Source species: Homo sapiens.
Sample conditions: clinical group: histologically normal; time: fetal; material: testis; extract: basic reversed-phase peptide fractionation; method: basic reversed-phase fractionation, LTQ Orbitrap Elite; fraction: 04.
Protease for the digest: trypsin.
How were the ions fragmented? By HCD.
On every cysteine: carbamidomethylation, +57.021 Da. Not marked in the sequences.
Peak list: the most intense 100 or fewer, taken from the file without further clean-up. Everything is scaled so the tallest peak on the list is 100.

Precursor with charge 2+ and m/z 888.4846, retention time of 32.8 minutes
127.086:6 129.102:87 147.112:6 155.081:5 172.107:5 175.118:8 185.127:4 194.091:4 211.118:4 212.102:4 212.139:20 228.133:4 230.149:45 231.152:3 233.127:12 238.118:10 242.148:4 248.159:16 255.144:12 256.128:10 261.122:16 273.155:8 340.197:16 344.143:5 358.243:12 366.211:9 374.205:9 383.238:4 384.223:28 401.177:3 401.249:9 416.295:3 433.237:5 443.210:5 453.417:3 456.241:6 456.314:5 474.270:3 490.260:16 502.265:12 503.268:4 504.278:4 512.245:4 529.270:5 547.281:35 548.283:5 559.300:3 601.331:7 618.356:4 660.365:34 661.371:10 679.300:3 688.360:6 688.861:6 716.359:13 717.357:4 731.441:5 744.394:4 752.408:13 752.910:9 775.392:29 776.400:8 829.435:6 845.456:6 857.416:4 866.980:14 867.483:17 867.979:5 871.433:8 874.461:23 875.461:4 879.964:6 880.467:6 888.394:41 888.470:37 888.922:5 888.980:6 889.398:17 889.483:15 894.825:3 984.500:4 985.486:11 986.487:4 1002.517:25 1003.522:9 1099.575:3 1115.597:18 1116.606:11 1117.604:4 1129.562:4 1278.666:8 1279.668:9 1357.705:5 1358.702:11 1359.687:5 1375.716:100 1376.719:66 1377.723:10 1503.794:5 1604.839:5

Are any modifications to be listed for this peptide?
Yep: carbamylation on the N-terminus.

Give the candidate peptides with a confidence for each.
(+43.01)-KTKPYIQVDIGGGQTK (0.99)

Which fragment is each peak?
y1-H2O	129.102
y1	147.112
b1	172.107
internal QV	228.133
y2-H2O	230.149
y2-H2O isotope	231.152
internal PY-CO	233.127
internal IQ	242.148
y2	248.159
b2-H2O	255.144
b2-NH3	256.128
internal PY	261.122
b2	273.155
internal PYI	374.205
b3-H2O	383.238
b3-NH3	384.223
b3	401.249
y4	433.237
internal IQVD	456.241
y5	490.260
internal PYIQ	502.265
internal PYIQ isotope	503.268
internal YIQV	504.278
y6-H2O	529.270
y6	547.281
y6 isotope	548.283
internal PYIQV	601.331
y7	660.365
y7 isotope	661.371
y13++	688.360
y13++ isotope	688.861
internal PYIQVD	716.359
internal PYIQVD isotope	717.357
y14++	752.408
y14++ isotope	752.910
y8	775.392
y8 isotope	776.400
y9	874.461
y9 isotope	875.461
prec-NH3++	879.964
prec-NH3++ isotope	880.467
y10-H2O	984.500
y10-NH3	985.486
y10-NH3 isotope	986.487
y10	1002.517
y10 isotope	1003.522
b9-NH3	1099.575
y11	1115.597
y11 isotope	1116.606
y11 2nd isotope	1117.604
y12	1278.666
y12 isotope	1279.668
y13-H2O	1357.705
y13-NH3	1358.702
y13	1375.716
y13 isotope	1376.719
y13 2nd isotope	1377.723
y14	1503.794

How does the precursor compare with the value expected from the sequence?
The theoretical m/z is 888.4862, which gives an error of -1.7 ppm.

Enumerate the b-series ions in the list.
b1, b2 and b3.

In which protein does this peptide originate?
Endoplasmic reticulum chaperone BiP (HSPA5, P11021), residues 123 to 138.

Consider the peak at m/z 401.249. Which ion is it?
m/z 401.249 = b3; the first 3 residues (KTK), charge 1+.